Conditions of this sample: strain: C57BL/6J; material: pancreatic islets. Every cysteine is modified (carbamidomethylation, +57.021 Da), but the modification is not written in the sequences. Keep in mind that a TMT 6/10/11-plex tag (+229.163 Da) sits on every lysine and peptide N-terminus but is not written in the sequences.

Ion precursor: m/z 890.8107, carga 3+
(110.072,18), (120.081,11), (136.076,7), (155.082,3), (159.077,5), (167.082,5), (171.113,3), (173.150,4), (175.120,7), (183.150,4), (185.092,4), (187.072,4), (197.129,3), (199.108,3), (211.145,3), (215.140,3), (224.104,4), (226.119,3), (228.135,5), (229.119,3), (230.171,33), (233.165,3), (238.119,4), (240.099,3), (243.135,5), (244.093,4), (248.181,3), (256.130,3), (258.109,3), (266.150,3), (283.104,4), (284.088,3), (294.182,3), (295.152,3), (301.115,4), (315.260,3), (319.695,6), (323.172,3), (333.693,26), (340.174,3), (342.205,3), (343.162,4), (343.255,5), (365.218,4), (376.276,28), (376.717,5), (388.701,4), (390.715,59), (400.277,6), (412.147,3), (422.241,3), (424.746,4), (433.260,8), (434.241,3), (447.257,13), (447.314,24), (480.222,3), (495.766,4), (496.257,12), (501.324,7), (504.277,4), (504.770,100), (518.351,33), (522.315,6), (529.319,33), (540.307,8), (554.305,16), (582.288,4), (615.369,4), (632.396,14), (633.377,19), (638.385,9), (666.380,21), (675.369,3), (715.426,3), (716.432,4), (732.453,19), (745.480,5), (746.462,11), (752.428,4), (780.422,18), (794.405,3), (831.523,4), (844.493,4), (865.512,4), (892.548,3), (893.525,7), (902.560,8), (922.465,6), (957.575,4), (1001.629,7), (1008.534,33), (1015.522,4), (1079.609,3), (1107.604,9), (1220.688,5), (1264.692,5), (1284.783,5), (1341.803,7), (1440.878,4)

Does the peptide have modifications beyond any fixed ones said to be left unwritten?
Yes. On the peptide: deamidation on N7.

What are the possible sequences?
LGEHNIN(+0.98)VLEGNEQFIDAAK
Reliability: 99%

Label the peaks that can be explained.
{"b7++": 504.770, "b5++": 390.715, "whole tag": 230.171, "b3": 529.319, "b7": 1008.534, "y3": 518.351, "y1": 376.276, "b4++": 333.693, "y2": 447.314, "b4": 666.380, "y4": 633.377, "Imm-H": 110.072, "b5": 780.422, "b8++": 554.305, "b6++": 447.257, "b7-NH3++": 496.257, "y5": 746.462, "Imm-F": 120.081, "a4": 638.385, "b8": 1107.604, "a3": 501.324, "b2": 400.277, "int. NI": 228.135, "int. LE": 243.135, "int. GE-CO": 159.077, "b1": 343.255, "b9": 1220.688, "int. GE": 187.072, "int. EGN": 301.115, "b7-H2O++": 495.766, "y5-NH3++": 365.218, "int. NE": 244.093, "int. NIN(+0.98)": 343.162, "a5": 752.428, "int. EGN-H2O": 283.104, "y4-H2O": 615.369, "int. IN(+0.98)": 229.119, "int. EQ-H2O": 240.099, "int. EQ": 258.109, "a8": 1079.609, "int. VLE": 342.205, "int. HNIN(+0.98)": 480.222, "a1": 315.260, "b10++": 675.369, "int. LE-CO": 215.140}